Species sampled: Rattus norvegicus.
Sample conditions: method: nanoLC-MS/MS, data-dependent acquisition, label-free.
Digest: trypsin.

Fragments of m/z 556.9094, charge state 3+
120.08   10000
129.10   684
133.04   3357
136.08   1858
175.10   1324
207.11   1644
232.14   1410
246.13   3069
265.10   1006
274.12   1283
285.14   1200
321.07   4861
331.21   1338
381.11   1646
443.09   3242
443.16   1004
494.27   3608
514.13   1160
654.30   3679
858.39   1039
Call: C(cam)ISFDSTGFC(cam)YVGR (good, 90%)
Chemical formula: C72H105N19O23S2
Calculated monoisotopic mass: 1667.7072 Da
Precursor error: -0.5 ppm
Explained intensity: 63%
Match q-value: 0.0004
Taxon: Rattus norvegicus
Precursor neutral mass: 1667.706 Da
Order taken from the database: C1-I2, S3-T7, G8-F9, G13-R14
Annotated peaks: 120.08 (imm F) | 133.04 (a1) | 136.08 (imm Y) | 232.14 (y2) | 246.13 (a2) | 274.12 (b2) | 331.21 (y3) | 494.27 (y4) | 654.30 (y5) | 858.39 (y7)